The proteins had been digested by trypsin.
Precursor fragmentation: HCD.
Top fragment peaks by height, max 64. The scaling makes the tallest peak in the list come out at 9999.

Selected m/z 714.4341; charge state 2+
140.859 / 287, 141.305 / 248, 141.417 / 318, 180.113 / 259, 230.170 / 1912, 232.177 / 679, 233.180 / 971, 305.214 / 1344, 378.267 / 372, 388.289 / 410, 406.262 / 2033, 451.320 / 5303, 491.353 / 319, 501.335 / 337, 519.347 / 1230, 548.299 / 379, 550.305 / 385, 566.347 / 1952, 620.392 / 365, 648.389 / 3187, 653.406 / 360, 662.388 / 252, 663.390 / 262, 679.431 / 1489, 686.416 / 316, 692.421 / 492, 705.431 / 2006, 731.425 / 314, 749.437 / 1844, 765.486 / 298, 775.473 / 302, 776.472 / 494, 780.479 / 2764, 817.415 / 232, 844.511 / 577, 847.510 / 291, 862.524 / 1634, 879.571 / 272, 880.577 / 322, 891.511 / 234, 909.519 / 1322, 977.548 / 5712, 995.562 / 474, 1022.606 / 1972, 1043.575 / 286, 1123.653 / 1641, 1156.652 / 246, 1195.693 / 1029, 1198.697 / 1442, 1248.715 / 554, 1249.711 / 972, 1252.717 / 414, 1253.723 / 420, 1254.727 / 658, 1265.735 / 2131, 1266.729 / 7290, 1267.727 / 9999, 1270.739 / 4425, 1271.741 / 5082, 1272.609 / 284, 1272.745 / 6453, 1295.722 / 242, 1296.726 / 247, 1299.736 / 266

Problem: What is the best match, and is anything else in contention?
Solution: (tmtpro)-TLETLDK(tmtpro)
Reliability: 0.99

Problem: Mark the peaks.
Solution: {"y(1)": 451.320, "y(2)": 566.347, "y(3)": 679.431, "y(4)": 780.479, "y(5)": 909.519, "y(6)": 1022.606, "b(1)": 406.262, "b(2)": 519.347, "b(3)": 648.389, "b(4)": 749.437, "b(5)": 862.524, "b(6)": 977.548, "y(5)-H2O": 891.511, "b(2)-H2O": 501.335, "b(4)-H2O": 731.425, "b(5)-H2O": 844.511, "a(1)": 378.267, "a(2)": 491.353, "a(3)": 620.392, "precursor-H2O 2+": 705.431, "intact tag": 305.214}

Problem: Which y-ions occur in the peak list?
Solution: y1, y2, y3, y4, y5 and y6.

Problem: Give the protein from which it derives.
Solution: Ethanolamine-phosphate cytidylyltransferase (Pcyt2, Q922E4), residues 98 to 104 (not unique: other genes encoding it, 1).

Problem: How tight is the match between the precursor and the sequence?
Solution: m/z calculated: 714.4337. Resulting error: +0.6 ppm.

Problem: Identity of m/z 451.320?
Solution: The identity of the m/z 451.320 peak is y(1): the last residue (K), charge 1+.